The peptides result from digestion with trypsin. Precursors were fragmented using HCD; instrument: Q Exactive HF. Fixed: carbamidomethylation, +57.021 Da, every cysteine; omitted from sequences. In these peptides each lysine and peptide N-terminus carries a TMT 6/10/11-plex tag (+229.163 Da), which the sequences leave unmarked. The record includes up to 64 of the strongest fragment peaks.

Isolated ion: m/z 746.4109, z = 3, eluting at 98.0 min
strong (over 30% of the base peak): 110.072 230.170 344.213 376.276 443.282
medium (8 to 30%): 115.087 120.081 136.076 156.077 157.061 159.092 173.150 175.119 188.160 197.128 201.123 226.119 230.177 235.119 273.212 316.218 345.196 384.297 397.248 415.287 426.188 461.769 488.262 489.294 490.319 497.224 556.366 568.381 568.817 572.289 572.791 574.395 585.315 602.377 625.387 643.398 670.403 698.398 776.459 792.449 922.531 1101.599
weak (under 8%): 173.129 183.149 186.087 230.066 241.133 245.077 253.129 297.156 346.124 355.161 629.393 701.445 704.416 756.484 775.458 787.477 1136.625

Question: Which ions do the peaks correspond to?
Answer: 376.276 = y1, 490.319 = y2, 397.248 = y4^2, 922.531 = y5, 461.769 = y5^2, 1136.625 = y7, 568.817 = y7^2, 344.213 = b1, 443.282 = b2, 556.366 = b3, 643.398 = b4, 756.484 = b5, 1101.599 = b8, 629.393 = y3-NH3, 776.459 = y4-NH3, 625.387 = b4-H2O, 316.218 = a1, 415.287 = a2, 346.124 = internal-TED, 120.081 = F immonium, 230.170 = tag ion

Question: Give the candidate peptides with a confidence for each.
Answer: NVISLTEDVDEFRNK - high

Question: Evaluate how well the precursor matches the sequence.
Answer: With a calculated m/z of 746.4108, the error comes to +0.2 ppm.

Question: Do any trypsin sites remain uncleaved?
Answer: The count is 1, after R13.

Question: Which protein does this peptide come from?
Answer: Integrin beta-4 (ITGB4, P16144), residues 205 to 219.